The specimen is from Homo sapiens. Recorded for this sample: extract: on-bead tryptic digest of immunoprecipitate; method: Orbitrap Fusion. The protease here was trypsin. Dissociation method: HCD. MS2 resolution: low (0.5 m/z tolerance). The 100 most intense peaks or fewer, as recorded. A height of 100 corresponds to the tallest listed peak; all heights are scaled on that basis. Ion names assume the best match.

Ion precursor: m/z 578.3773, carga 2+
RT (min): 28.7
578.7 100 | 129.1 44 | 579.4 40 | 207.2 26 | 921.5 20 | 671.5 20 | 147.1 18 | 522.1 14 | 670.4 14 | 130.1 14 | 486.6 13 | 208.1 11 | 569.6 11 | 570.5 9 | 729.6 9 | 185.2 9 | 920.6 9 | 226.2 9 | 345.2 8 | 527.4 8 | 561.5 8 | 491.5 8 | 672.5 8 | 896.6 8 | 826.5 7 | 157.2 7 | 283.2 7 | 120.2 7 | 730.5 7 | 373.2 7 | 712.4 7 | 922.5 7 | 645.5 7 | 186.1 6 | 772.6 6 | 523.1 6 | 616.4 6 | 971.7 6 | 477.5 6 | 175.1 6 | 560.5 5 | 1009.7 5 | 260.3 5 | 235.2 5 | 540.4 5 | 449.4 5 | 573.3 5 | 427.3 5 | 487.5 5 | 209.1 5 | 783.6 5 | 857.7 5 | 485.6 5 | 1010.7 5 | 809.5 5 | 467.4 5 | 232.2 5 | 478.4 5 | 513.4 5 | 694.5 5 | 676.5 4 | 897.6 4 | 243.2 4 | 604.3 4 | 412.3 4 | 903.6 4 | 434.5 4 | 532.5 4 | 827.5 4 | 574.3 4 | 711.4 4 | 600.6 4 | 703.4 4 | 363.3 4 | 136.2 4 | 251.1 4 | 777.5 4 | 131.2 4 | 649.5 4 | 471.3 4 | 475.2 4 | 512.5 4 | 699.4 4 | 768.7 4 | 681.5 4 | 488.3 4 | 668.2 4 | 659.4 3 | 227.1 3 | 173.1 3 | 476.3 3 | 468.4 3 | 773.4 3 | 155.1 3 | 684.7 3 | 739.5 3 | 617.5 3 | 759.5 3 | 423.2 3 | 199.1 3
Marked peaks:
147.1: y1+ +K
260.3: y2+ +I
373.2: y3+ +I
616.4: y5+ +KD
729.6: y6+ +L
857.7: y7+ +K
971.7: y8+ +N
486.6: y8++
522.1: y9++ +A
185.2: b2+ +LA
427.3: b4+ +NK
540.4: b5+ +L
783.6: b7+ +KD
896.6: b8+ +I
1009.7: b9+ +I
129.1: y1-H2O+
243.2: y2-NH3+
157.2: a2+
569.6: parent-H2O++
897.6: b8+ isotope
Possible identities:
* LANKLKDIIK (confidence 99%)
Modifications: none
Chemical formula: C53H98N14O14
Monoisotopic mass: 1154.7387 Da
Precursor mass error: +1.2 ppm
Explained intensity: 24%
From protein: SWI/SNF complex subunit SMARCC1 (SMARCC1, Q92922)
Position in protein: 180-189
Taxon: Homo sapiens
Precursor neutral mass: 1154.740 Da
Residues whose order the peaks leave open: K6-D7